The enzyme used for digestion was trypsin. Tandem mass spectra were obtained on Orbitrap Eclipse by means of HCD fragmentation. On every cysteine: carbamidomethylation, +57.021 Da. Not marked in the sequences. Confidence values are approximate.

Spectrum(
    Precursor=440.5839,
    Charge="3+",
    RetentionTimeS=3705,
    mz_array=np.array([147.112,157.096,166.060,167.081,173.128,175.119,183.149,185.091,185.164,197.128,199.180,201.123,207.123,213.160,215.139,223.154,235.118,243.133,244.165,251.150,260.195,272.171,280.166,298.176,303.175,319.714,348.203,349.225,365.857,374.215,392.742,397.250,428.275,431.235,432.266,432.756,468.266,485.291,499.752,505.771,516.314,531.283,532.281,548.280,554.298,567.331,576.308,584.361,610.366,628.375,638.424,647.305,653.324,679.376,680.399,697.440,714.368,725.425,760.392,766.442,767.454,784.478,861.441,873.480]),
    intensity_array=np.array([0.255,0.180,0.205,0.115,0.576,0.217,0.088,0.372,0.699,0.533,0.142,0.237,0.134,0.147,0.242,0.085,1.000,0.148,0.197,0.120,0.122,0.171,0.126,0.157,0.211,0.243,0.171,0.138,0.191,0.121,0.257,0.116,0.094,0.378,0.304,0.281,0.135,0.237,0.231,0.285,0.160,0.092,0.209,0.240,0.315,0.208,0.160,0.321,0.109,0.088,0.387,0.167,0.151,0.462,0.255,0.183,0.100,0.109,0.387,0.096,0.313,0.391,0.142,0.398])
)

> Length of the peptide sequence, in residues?
Number of residues: 13.

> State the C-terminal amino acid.
R = arginine.

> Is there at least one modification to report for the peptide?
None to report.

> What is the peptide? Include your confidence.
VLPHILDTGAAGR
P(correct): 0.99

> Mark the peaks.
y1: 175.119
y3: 303.175
y4: 374.215
y5: 431.235
y6: 532.281
y7: 647.305
y8: 760.392
y9: 873.480
y10(2+): 505.771
y11(2+): 554.298
b2: 213.160
a2: 185.164
internal LPH: 348.203
internal PHILD: 576.308

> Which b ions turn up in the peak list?
b2.